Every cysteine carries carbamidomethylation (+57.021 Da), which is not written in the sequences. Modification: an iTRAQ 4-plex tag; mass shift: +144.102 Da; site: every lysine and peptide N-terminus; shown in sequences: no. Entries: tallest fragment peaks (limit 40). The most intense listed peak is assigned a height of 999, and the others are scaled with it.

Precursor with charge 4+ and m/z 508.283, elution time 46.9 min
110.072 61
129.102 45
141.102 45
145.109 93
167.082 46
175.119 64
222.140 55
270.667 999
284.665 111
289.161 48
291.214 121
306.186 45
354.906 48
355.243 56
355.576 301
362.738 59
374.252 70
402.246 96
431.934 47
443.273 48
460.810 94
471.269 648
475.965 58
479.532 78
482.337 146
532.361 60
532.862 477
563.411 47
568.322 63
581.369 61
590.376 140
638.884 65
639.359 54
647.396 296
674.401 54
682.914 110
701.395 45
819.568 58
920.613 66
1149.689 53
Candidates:
- SGLS(ph)PANDTGAKKK 99%
Mods: phosphorylation on S4
Molecular formula: C73[13C]12H149N22[15N]4O28P
Monoisotopic mass: 2029.1056 Da
Share of listed intensity explained: 57%
Backbone bonds with an ion: 9 of 13
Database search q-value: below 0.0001
Protein match: Glycylpeptide N-tetradecanoyltransferase 1 (Nmt1, O70310)
Precursor neutral mass: 2029.103 Da
Order not shown by the fragments: S1-G2, S4-P5, G10-K12
Interpreted peaks:
110.072 61 n/a
129.102 45 n/a
141.102 45 n/a
145.109 93 cleaved tag
167.082 46 n/a
175.119 64 n/a
222.140 55 n/a
270.667 999 n/a
284.665 111 n/a
289.161 48 b2
291.214 121 y1
306.186 45 n/a
354.906 48 n/a
355.243 56 n/a
355.576 301 y6 3+
362.738 59 n/a
374.252 70 a3
402.246 96 b3
431.934 47 y8 3+
443.273 48 n/a
460.810 94 n/a
471.269 648 b4-H3PO4
475.965 58 n/a
479.532 78 n/a
482.337 146 y5 2+
532.361 60 n/a
532.862 477 y6 2+
563.411 47 y2
568.322 63 b5-H3PO4
581.369 61 y7-H2O 2+
590.376 140 y7 2+
638.884 65 y8-NH3 2+
639.359 54 b6-H3PO4
647.396 296 y8 2+
674.401 54 y9-NH3 2+
682.914 110 y9 2+
701.395 45 n/a
819.568 58 n/a
920.613 66 n/a
1149.689 53 n/a

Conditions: Taxonomy: Mus musculus. Recorded for this sample: material: primary astrocytes; extract: singly phosphorylated peptides; fraction: 2. Enzymatic digestion was performed using trypsin. Tandem mass spectra were obtained on Q Exactive.